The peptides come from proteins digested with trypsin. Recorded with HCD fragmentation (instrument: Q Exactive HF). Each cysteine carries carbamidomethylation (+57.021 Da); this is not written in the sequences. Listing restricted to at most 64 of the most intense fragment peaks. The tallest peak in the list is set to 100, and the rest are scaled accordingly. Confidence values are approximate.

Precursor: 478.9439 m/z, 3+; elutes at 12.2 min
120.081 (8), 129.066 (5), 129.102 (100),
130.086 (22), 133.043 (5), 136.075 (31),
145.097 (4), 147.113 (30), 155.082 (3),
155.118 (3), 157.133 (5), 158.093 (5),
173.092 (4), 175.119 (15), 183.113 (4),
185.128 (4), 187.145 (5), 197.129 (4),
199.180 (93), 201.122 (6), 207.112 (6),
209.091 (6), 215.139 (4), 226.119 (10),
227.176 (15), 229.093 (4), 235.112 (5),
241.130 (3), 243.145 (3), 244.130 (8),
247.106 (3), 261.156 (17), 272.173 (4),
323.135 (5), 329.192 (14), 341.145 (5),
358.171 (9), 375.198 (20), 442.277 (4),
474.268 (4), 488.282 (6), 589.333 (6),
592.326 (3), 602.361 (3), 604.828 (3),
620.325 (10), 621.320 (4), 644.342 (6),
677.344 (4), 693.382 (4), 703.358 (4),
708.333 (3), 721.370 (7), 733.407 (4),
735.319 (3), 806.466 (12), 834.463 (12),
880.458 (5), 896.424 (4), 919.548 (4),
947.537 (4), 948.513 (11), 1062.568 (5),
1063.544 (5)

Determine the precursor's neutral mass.
M = (m/z − 1.00728) × 3 = 1433.810 Da.

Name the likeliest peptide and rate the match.
IIATRPGHTINNK
Probability: 99%

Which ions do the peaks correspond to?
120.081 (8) n/a, 129.066 (5) n/a, 129.102 (100) y1-H2O,
130.086 (22) y1-NH3, 133.043 (5) n/a, 136.075 (31) n/a,
145.097 (4) n/a, 147.113 (30) y1, 155.082 (3) n/a,
155.118 (3) n/a, 157.133 (5) n/a, 158.093 (5) n/a,
173.092 (4) n/a, 175.119 (15) n/a, 183.113 (4) n/a,
185.128 (4) n/a, 187.145 (5) n/a, 197.129 (4) n/a,
199.180 (93) a2, 201.122 (6) n/a, 207.112 (6) n/a,
209.091 (6) n/a, 215.139 (4) n/a, 226.119 (10) n/a,
227.176 (15) b2, 229.093 (4) n/a, 235.112 (5) n/a,
241.130 (3) n/a, 243.145 (3) y2-H2O, 244.130 (8) y2-NH3,
247.106 (3) n/a, 261.156 (17) y2, 272.173 (4) n/a,
323.135 (5) n/a, 329.192 (14) internal-ATR, 341.145 (5) n/a,
358.171 (9) y3-NH3, 375.198 (20) y3, 442.277 (4) internal-IATR,
474.268 (4) b9++, 488.282 (6) y4, 589.333 (6) y5,
592.326 (3) n/a, 602.361 (3) n/a, 604.828 (3) y11++,
620.325 (10) n/a, 621.320 (4) n/a, 644.342 (6) n/a,
677.344 (4) n/a, 693.382 (4) n/a, 703.358 (4) n/a,
708.333 (3) n/a, 721.370 (7) n/a, 733.407 (4) n/a,
735.319 (3) n/a, 806.466 (12) n/a, 834.463 (12) n/a,
880.458 (5) y8, 896.424 (4) n/a, 919.548 (4) a9,
947.537 (4) b9, 948.513 (11) n/a, 1062.568 (5) n/a,
1063.544 (5) n/a

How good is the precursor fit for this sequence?
Calc. m/z 478.9440, error -0.3 ppm.

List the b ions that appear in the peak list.
b2 and b9.

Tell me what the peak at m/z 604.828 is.
mz=604.828; ion=y11++; description=the last 11 residues (ATRPGHTINNK), charge 2+

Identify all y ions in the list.
y1, y2, y3, y4, y5, y8 and y11.